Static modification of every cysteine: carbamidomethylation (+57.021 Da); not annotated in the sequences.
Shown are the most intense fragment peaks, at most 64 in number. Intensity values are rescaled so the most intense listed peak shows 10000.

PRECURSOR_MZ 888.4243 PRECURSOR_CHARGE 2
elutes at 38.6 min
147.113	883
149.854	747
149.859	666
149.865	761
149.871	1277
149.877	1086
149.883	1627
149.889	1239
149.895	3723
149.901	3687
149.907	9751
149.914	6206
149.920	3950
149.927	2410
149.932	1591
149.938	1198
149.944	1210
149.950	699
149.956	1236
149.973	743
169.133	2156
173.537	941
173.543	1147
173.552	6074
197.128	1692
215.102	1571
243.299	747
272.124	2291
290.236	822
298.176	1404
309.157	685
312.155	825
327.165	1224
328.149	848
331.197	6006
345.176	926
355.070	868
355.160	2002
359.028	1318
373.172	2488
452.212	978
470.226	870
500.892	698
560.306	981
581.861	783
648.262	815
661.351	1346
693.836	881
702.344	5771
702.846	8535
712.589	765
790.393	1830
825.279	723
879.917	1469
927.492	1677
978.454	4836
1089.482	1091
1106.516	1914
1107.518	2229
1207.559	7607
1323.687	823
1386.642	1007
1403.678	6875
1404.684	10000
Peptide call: VDGTPVTQGMETTQPSK
Assignment confidence: very high, 99%
Lower-ranked matches: none in contention
PTMs: none
Chemical formula: C73H122N20O29S
Bonds covered: 12 of 16
Precursor neutral mass: 1774.834 Da
Labelled peaks: y1 +K (147.113) | y3 +PS (331.197) | y5 +TQ (560.306) | y6 +T (661.351) | y7 +E (790.393) | y9 +GM (978.454) | y10 +Q (1106.516) | y11 +T (1207.559) | y13 +PV (1403.678) | y13^2 (702.344) | b2 +VD (215.102) | b3 +G (272.124) | b4 +T (373.172) | b5 +P (470.226) | y10-17 (1089.482) | y13-17^2 (693.836) | b4-18 (355.160) | b5-18 (452.212) | a4 (345.176) | p-17^2 (879.917) | TPV internal (298.176) | TQP-18 internal (309.157) | TQP internal (327.165) | y13^2 iso1 (702.846) | y10 iso1 (1107.518) | y13 iso1 (1404.684)

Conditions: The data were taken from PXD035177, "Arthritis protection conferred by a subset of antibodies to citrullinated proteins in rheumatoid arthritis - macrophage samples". Species sampled: Mus musculus. Conditions of this sample: material: macrophage protein extract; treatment: LPS stimulation overnight; dose: 500 ng/ml LPS; extract: immunoprecipitation with biotinylated monoclonal antibody. Cleavage enzyme: trypsin. Mass spectrometer: Orbitrap Fusion Lumos. Fragmentation method: HCD.